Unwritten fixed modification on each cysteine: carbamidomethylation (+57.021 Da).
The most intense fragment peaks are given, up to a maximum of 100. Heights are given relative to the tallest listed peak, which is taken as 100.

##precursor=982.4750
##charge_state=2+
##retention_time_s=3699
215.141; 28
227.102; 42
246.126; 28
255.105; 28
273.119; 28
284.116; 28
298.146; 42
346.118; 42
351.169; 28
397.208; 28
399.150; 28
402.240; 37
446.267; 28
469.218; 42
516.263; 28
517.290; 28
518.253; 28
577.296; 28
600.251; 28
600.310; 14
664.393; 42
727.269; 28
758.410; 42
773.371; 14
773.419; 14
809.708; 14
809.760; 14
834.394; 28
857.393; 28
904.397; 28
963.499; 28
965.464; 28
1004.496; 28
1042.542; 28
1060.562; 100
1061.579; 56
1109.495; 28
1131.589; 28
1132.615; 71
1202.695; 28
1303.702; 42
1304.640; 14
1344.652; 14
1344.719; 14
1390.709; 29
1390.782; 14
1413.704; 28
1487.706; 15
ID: ANCIDSTAAPEAVFAAEVK
Reliability: 0.90
Close rivals: none
Modified residues: only the fixed ones
Precursor error: -0.1 ppm
Intensity explained: 28%
Backbone bonds with an ion: 8 of 18
Order taken from the database: A1-C3, I4-D5, T7-A8, E11-F14, A16-K19
Peak identities: 1060.562: y10, 346.118: b3, 1303.702: y13, 1390.709: y14, 397.208: int(PEAV), 446.267: y4, 517.290: y5, 904.397: b9, 963.499: y9, 1042.542: y10-H2O, 1131.589: y11

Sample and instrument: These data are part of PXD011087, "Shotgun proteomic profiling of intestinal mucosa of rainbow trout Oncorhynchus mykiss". Taxonomy: Oncorhynchus mykiss. Experimental condition: material: posterior intestinal mucosa; treatment: Yersinia ruckeri biotype 1 (CSF007-82) bath exposure; time: 3 days post exposure; extract: FASP tryptic digest. Protease for the digest: trypsin. Mass spectrometer used: TripleTOF 5600.